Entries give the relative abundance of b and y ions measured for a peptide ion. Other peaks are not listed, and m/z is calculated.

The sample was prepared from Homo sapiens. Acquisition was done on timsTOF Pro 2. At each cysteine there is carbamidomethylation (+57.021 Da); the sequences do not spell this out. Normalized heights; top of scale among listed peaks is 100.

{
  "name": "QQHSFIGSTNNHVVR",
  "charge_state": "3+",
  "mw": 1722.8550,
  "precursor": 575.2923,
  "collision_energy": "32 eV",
  "Mz": [257.1244, 274.1874, 373.2558, 394.1833, 481.2154, 492.2545, 510.3147, 548.7965, 624.3576, 665.8467, 734.3762, 738.4006, 741.3679, 839.4482, 885.4213, 926.4802, 983.5017, 1096.5858, 1243.6542],
  "RelativeIntensity": [83, 40, 60, 47, 30, 100, 31, 43, 27, 55, 40, 26, 18, 43, 21, 24, 30, 46, 34],
  "annotation": ["b2", "y2", "y3", "b3", "b4", "y9²⁺", "y4", "y10²⁺", "y5", "y12²⁺", "y13²⁺", "y6", "b6", "y7", "b8", "y8", "y9", "y10", "y11"]
}

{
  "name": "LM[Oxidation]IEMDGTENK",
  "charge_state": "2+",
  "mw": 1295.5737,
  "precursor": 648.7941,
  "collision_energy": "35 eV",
  "Mz": [261.1267, 261.1557, 374.2108, 390.1983, 491.2460, 503.2534, 548.2675, 634.2939, 663.2944, 794.3349, 806.3423, 923.3775, 1036.4326, 1036.4615, 1183.4969],
  "RelativeIntensity": [35, 57, 78, 74, 42, 38, 57, 37, 31, 56, 12, 82, 32, 100, 21],
  "annotation": ["b2", "y2", "b3", "y3", "y4", "b4", "y5", "b5", "y6", "y7", "b7", "y8", "b9", "y9", "y10"]
}

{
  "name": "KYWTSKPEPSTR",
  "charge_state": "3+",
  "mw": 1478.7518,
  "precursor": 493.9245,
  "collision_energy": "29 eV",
  "Mz": [292.1656, 343.6770, 407.7245, 460.2514, 501.7644, 510.7611, 589.2940, 594.8040, 666.3246, 676.3357, 686.3468, 794.4196, 814.4418, 891.4723, 901.4738, 1002.5214],
  "RelativeIntensity": [43, 74, 54, 92, 57, 100, 54, 73, 35, 58, 41, 50, 32, 6, 84, 6],
  "annotation": ["b2", "y6²⁺", "y7²⁺", "y4", "y9²⁺", "b8²⁺", "y5", "y10²⁺", "b5", "y11²⁺", "y6", "b6", "y7", "b7", "y8", "y9"]
}

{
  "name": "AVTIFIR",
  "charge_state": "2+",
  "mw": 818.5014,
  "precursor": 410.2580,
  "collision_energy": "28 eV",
  "Mz": [288.2030, 435.2714, 532.3130, 548.3555, 649.4032, 748.4716],
  "RelativeIntensity": [22, 51, 19, 56, 100, 18],
  "annotation": ["y2", "y3", "b5", "y4", "y5", "y6"]
}